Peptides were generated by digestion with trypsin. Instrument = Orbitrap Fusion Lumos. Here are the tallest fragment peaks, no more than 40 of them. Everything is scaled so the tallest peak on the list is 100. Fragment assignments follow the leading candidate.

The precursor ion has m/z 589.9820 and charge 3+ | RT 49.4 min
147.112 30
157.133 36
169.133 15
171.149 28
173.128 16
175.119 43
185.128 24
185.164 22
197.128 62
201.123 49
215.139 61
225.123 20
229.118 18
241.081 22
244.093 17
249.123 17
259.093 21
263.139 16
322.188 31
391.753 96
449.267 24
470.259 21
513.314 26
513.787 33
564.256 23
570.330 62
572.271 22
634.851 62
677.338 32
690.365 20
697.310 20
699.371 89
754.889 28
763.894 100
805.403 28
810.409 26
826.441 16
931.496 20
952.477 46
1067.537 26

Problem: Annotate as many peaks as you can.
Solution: 175.119 y1 +R, 513.314 y4 +PQL, 391.753 y6++ +LR, 449.267 y7++ +N[Deamidated], 513.787 y8++ +E, 570.330 y9++ +L, 634.851 y10++ +E, 699.371 y11++ +E, 763.894 y12++ +E, 690.365 y11-H2O++, 754.889 y12-H2O++, 225.123 b2-NH3, 201.123 int. N[Deamidated]L-CO, 229.118 int. N[Deamidated]L, 241.081 int. EE-H2O, 259.093 int. EE

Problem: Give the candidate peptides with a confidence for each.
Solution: QLEEELEN[Deamidated]LRPQLR
Reliability: 99%

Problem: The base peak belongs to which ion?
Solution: Peak at m/z 763.894, assigned y12++: the last 12 residues (EEELENLRPQLR), charge 2+.